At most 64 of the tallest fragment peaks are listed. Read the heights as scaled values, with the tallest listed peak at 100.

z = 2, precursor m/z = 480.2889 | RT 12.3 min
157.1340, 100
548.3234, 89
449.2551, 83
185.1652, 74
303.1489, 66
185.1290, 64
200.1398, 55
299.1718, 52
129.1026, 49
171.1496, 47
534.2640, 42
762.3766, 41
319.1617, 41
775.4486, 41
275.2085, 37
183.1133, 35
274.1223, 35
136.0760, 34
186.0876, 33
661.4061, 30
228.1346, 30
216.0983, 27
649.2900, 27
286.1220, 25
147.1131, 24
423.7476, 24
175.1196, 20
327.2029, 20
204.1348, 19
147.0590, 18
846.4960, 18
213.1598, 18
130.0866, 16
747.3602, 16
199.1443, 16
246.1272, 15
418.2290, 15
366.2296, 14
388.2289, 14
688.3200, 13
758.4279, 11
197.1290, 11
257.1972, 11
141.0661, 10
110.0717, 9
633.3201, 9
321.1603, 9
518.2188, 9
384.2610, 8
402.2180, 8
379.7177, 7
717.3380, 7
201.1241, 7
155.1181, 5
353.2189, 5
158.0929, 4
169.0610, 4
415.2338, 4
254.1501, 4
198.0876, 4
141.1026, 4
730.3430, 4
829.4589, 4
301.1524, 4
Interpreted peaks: 157.1340 = a2 | 548.3234 = y4 | 449.2551 = y3 | 185.1290 = b2 | 299.1718 = b3 | 129.1026 = y1-18 | 775.4486 = y6 | 275.2085 = y2 | 661.4061 = y5 | 147.1131 = y1 | 423.7476 = y7^2+ | 327.2029 = int. NIV | 846.4960 = y7 | 130.0866 = y1-17 | 388.2289 = y6^2+ | 758.4279 = y6-17 | 257.1972 = y2-18 | 402.2180 = int. VC[+71.0371]K | 379.7177 = y6-17^2+ | 415.2338 = y7-17^2+ | 829.4589 = y7-17
Suggested sequence: LANIVC[+71.0371]KK
Estimated confidence: highly likely
Other possibilities: -
Modified residues: propionamide on C6 | Chemical formula: C42H78N12O11S | Calculated monoisotopic mass: 958.5634 Da | Mass error: -0.1 ppm | Order not fixed by the main ion series: none

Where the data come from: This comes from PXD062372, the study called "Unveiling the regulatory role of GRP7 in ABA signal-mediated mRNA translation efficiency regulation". The sample originates from Arabidopsis thaliana. Sample details: material: seedlings, 3 days old; strain: Col-0; genotype: pACTIN2::FLAG-eL18y transgenic; extract: anti-FLAG immunoprecipitate; method: in-gel digest, nanoLC-MS/MS Q Exactive. Enzyme: trypsin. Fragmentation was carried out by HCD.